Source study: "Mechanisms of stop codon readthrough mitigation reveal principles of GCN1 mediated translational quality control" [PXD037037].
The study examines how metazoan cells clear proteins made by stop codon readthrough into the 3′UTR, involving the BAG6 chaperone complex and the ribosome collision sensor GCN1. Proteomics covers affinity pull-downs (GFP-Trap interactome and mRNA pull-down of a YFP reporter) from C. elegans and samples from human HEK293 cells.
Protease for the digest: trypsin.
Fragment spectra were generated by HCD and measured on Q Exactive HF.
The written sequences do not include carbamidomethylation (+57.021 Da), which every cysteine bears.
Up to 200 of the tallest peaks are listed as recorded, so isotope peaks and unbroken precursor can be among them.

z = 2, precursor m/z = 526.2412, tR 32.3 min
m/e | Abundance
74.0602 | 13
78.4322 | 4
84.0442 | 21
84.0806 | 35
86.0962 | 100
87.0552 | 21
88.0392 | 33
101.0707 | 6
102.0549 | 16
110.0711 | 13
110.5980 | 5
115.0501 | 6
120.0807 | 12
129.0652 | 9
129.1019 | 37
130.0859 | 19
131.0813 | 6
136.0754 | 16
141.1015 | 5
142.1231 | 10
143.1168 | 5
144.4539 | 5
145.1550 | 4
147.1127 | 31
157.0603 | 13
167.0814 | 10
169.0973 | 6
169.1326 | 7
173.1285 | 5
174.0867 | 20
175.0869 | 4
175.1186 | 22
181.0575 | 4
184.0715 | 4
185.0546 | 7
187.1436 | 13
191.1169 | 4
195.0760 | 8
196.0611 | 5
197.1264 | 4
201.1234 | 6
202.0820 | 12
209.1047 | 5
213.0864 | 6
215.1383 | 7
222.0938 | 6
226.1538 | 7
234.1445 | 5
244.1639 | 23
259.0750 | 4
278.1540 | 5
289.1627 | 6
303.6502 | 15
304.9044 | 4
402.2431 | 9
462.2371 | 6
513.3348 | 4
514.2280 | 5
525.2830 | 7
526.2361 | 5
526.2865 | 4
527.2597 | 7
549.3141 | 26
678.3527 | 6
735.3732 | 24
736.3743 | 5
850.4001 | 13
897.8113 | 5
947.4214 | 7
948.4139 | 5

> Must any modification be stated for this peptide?
None.

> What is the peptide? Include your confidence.
NSDGEFLNR [confident, 99%]

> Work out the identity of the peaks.
175.1186: y1 +R; 289.1627: y2 +N; 402.2431: y3 +L; 549.3141: y4 +F; 678.3527: y5 +E; 735.3732: y6 +G; 850.4001: y7 +D; 202.0820: b2 +NS; 184.0715: b2-H2O; 185.0546: b2-NH3; 87.0552: a1; 174.0867: a2; 84.0442: imm. E-H2O; 86.0962: imm. L/I; 88.0392: imm. D; 102.0549: imm. E; 120.0807: imm. F; 736.3743: y6 13C

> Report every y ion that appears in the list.
y1, y2, y3, y4, y5, y6 and y7.